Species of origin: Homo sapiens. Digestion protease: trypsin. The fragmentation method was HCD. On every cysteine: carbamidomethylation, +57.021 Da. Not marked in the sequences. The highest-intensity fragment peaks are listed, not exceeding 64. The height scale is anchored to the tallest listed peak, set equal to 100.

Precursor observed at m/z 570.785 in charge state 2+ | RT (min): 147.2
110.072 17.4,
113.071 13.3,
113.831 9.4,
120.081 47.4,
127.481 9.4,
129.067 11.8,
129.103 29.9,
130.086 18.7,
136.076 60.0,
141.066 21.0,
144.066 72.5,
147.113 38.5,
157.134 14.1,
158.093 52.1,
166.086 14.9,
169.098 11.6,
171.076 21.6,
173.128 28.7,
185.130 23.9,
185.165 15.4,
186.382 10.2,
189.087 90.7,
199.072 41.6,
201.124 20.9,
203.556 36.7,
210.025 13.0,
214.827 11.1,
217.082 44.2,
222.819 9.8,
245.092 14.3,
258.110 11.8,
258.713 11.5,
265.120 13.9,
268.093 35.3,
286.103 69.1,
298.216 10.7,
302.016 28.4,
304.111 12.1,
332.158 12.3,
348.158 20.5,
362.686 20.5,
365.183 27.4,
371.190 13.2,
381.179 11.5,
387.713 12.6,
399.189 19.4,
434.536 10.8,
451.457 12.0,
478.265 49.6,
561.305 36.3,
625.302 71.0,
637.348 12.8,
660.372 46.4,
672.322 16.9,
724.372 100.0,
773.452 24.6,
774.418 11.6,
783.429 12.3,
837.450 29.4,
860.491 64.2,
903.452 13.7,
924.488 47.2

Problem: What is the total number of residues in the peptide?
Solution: Length: 9 residues.

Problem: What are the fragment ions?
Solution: 147.11 = y(1)+, 365.18 = y(2)+, 478.27 = y(3)+, 625.30 = y(4)+, 724.37 = y(5)+, 362.69 = y(5)++, 837.45 = y(6)+, 924.49 = y(7)+, 217.08 = b(2)+, 304.11 = b(3)+, 129.10 = y(1)-H2O+, 130.09 = y(1)-NH3+, 348.16 = y(2)-NH3+, 561.31 = y(4)-CH4SO+, 660.37 = y(5)-CH4SO+, 773.45 = y(6)-CH4SO+, 860.49 = y(7)-CH4SO+, 199.07 = b(2)-H2O+, 286.10 = b(3)-H2O+, 399.19 = b(4)-H2O+, 189.09 = a(2)+, 173.13 = int SL-CO, 201.12 = int SL, 332.16 = int LW(+31.99)

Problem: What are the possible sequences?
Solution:
1) DTSLVM(+15.99)LW(+31.99)K | 90%

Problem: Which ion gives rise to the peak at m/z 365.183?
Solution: m/z 365.183 corresponds to y(2)+, i.e. the last 2 residues (WK), charge 1+.